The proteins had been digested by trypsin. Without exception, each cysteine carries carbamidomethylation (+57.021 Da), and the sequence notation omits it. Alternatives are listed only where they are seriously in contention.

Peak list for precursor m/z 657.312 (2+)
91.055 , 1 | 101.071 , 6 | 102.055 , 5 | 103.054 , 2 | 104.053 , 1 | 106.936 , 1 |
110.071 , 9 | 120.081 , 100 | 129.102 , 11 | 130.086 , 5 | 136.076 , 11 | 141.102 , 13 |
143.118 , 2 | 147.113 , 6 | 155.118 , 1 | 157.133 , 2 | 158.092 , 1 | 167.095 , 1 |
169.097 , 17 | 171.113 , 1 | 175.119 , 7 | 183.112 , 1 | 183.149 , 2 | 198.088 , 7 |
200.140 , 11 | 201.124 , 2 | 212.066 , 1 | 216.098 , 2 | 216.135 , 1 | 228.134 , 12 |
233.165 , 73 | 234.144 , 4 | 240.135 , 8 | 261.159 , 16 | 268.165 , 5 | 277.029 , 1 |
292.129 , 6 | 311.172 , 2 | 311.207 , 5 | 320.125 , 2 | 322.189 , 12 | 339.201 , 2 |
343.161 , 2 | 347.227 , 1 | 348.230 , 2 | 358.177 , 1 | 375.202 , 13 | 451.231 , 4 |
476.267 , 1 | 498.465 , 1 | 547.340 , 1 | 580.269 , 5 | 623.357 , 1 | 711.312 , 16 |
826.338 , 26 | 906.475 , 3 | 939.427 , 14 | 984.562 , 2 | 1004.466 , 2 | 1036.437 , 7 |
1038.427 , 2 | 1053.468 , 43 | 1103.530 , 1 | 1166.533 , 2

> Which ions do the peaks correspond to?
175.119: y1 +R
322.189: y2 +F
451.231: y3 +E
580.269: y4 +E
711.312: y5 +M
826.338: y6 +D
939.427: y7 +L
1053.468: y8 +N
1166.533: y9 +I
261.159: b2 +FI
375.202: b3 +N
158.092: y1-NH3
1036.437: y8-NH3
358.177: b3-NH3
233.165: a2
200.140: internal-IN-CO
228.134: internal-IN
343.161: internal-NLD
102.055: immonium E
104.053: immonium M
120.081: immonium F

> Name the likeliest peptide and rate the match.
#1 FINLDMEEFR: 99%
Likely interfering peptide: APAVLGNNEVDEHFELSK, 3+, precursor 656.99. Ions: y1 147.113, b2 169.097, y2 234.144, b3 240.135, b4 339.201, y3 347.227, y4 476.267, y8 1004.466, y9 1103.530